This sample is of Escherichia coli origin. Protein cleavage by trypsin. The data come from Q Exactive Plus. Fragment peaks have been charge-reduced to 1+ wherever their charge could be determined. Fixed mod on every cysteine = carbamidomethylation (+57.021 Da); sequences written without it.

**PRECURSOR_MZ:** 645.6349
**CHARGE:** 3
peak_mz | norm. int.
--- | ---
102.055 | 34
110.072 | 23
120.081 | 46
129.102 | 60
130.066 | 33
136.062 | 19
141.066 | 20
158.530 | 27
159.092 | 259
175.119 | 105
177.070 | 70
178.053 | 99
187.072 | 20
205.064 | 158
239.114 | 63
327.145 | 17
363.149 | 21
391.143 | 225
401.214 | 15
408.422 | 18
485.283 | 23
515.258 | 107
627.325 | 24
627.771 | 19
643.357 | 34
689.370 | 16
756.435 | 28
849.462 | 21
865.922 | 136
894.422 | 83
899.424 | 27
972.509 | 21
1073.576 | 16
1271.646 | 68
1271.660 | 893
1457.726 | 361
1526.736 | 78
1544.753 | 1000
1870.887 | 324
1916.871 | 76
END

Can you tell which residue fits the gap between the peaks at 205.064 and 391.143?
Observed 186.079, residue mass 186.079, matched to tryptophan (W).

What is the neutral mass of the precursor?
The calculation (m/z − 1.00728) × 3 returns 1933.883 Da.

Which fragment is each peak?
175.119	y1
401.214	y3
515.258	y4
643.357	y5
756.435	y6
972.509	y8
1271.660	y11
1457.726	y13
1544.753	y14
865.922	y15 2+
894.422	y16 2+
205.064	b2
391.143	b3
627.325	y11-H2O 2+
1526.736	y14-H2O
141.066	b2-CH4SO
327.145	b3-CH4SO
177.070	a2
363.149	a3
187.072	int. GE
102.055	imm E
159.092	imm W

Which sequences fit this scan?
1. M[+15.9949]GWSGEPTTSELKNPER - 99%

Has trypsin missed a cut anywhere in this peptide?
Uncut after K13; total 1.

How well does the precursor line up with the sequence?
The calculated value is m/z 645.6353, and the resulting error is -0.6 ppm.

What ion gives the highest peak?
mz=1544.753; ion=y14; description=the last 14 residues (SGEPTTSELKNPER), charge 1+